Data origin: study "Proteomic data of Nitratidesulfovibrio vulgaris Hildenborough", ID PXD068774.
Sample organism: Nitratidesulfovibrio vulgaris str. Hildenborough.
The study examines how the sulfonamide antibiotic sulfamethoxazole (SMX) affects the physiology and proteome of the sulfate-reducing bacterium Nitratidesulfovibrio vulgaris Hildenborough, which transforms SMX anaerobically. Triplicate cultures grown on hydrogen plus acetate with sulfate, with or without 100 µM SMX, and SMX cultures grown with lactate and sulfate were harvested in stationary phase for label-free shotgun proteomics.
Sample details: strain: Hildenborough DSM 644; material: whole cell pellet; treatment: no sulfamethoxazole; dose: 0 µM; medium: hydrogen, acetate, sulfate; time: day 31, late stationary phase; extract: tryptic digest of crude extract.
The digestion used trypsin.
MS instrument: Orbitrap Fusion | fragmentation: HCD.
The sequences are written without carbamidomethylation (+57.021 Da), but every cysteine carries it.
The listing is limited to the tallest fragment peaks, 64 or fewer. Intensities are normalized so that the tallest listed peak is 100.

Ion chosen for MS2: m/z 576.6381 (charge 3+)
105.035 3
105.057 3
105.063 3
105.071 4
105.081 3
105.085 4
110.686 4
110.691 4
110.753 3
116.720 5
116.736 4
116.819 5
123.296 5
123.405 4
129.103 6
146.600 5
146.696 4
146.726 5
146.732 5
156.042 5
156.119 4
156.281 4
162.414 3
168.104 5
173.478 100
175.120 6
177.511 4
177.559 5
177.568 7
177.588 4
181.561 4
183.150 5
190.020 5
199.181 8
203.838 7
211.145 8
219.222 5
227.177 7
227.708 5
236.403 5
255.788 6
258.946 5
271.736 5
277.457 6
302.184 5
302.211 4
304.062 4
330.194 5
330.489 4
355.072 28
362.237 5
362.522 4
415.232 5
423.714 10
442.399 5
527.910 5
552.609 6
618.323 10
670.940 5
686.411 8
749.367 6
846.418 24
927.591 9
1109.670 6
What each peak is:
175.120 y1
618.323 y6
749.367 y7
846.418 y8
423.714 y8^2+
Sequences that fit:
* ADGTLPLLTPMSEVAGR 0.90
PTMs: none
Calculated monoisotopic mass: 1726.8924 Da
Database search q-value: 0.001
Protein match: Alanine dehydrogenase (ald, Q72EK7)